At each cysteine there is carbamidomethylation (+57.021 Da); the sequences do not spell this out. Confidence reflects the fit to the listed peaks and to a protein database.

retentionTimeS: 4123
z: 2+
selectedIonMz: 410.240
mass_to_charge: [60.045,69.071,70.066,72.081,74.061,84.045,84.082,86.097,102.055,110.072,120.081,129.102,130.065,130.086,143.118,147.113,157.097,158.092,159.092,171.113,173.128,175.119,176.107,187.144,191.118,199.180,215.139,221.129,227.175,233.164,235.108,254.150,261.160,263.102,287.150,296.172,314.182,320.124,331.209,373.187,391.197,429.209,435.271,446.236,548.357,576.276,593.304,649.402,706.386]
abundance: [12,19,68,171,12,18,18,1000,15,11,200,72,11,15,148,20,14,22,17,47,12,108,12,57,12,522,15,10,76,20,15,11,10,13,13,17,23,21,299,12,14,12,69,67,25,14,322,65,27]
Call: LIFDGVR, 80% or LLFDGVR, 20%
Leucine and isoleucine cannot be told apart here.
Measured neutral mass: 818.465 Da
Explained peaks, assuming the first: immonium V at 72.081 | immonium L/I at 86.097 | immonium F at 120.081 | int. GV-CO at 129.102 | int. GV at 157.097 | y1-NH3 at 158.092 | y1 at 175.119 | a2 at 199.180 | b2 at 227.175 | int. IF-CO at 233.164 | int. FD-CO at 235.108 | int. IF at 261.160 | int. FD at 263.102 | y3-NH3 at 314.182 | int. FDG at 320.124 | y3 at 331.209 | y4-NH3 at 429.209 | y4 at 446.236 | y5-NH3 at 576.276 | y5 at 593.304 | y6 at 706.386

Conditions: organism=Dicentrarchus labrax. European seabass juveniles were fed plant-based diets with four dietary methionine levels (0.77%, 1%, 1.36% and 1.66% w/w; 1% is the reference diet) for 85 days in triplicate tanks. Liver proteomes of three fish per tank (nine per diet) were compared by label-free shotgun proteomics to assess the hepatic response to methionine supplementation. Sample details: material: liver; time: 85 days of feeding. Digestion of the proteins employed trypsin. The peptides were measured on Q Exactive.